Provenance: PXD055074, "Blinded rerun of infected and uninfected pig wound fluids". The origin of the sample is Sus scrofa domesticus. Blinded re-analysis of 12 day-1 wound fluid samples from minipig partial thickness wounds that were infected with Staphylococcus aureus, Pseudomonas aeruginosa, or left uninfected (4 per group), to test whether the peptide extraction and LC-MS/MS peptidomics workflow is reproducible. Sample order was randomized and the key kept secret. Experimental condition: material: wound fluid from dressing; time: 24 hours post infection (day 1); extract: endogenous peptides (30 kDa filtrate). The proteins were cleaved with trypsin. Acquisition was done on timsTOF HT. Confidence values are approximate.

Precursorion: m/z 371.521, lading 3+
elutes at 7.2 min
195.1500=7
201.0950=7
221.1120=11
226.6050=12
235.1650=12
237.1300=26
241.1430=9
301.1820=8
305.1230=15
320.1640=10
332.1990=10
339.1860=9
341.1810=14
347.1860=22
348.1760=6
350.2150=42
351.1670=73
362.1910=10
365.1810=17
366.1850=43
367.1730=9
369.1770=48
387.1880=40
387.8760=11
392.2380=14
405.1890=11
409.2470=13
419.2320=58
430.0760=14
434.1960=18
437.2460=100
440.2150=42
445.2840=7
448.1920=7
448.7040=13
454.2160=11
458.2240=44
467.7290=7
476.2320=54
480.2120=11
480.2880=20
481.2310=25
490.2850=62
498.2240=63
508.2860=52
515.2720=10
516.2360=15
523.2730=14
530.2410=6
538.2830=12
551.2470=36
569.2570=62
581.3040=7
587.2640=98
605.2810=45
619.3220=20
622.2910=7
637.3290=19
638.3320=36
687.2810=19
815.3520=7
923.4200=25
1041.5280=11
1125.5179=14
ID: VHLSAEEKEA
Estimated confidence: 99%
Competing matches: -
PTMs: none
Chemical formula: C47H77N13O18
Monoisotopic mass: 1111.5510 Da
Share of listed intensity explained: 43%
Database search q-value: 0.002
Precursor neutral mass: 1111.541 Da
Termini: one end was not made by the enzyme
Residues the ladder does not order: V1-H2, K8-A10
Marked peaks: 237.1300 [b_2] | 332.1990 [b_3-H2O] | 347.1860 [y_3] | 350.2150 [b_3] | 419.2320 [b_4-H2O] | 437.2460 [b_4] | 458.2240 [y_4-H2O] | 476.2320 [y_4] | 480.2880 [a_5] | 490.2850 [b_5-H2O] | 508.2860 [b_5] | 587.2640 [y_5-H2O] | 605.2810 [y_5] | 619.3220 [b_6-H2O] | 637.3290 [b_6]